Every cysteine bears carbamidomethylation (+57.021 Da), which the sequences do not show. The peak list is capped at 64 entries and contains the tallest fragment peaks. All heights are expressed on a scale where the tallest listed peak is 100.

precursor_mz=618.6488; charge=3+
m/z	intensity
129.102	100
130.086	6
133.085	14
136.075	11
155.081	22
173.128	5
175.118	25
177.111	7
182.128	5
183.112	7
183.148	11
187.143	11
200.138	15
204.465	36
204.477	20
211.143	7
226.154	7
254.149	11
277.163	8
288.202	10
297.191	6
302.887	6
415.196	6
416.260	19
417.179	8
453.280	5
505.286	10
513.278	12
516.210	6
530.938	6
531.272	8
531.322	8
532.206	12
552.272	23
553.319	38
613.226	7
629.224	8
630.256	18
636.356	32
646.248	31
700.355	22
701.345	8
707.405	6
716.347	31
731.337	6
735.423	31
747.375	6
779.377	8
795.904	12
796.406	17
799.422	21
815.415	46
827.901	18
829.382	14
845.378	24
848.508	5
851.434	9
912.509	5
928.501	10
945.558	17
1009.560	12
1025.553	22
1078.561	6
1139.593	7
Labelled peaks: 175.118: y1 | 288.202: y2 | 416.260: y3 | 553.319: y4 | 277.163: y4^2 | 716.347: y5 | 815.415: y6 | 928.501: y7 | 1025.553: y8 | 513.278: y8^2 | 1139.593: y9 | 779.377: y13^2 | 827.901: y14^2 | 552.272: y14^3 | 200.138: b2 | 297.191: b3 | 453.280: b5 | 829.382: b8 | 415.196: b8^2 | 747.375: y13-CH4SO^2 | 795.904: y14-CH4SO^2 | 182.128: b2-H2O | 183.112: b2-NH3 | 254.149: int. PGV | 516.210: int. PGVM(+15.99)D | 630.256: int. PGVM(+15.99)DN | 796.406: y14-CH4SO^2 iso1
Peptide call: KAPGVM(+15.99)DNPLVM(+31.99)HQLR
ID confidence: 90%
Runners-up: none close
Calculated monoisotopic mass: 1852.9288 Da | Mass error: -2.3 ppm | Explained intensity: 42% | Protein's organism: Mus musculus | Neutral mass: 1852.925 Da | Order not fixed by the main ion series: K1-A2, G4-V5, M6-D7

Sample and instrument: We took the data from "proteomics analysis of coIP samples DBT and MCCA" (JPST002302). Origin (species): Mus musculus. Co-immunoprecipitation proteomics from mouse hearts to examine interaction partners of BCKDH complex component DBT and of MCCA in wild type versus mitolnc-deficient mice. Specific antibody pull-downs are compared with IgG control pull-downs, with three biological replicates per group, each analysed as several runs. Recorded for this sample: genotype: wild type; treatment: anti-DBT antibody pull-down. Proteolytic enzyme: trypsin. Note that the data were acquired on Q Exactive with HCD fragmentation.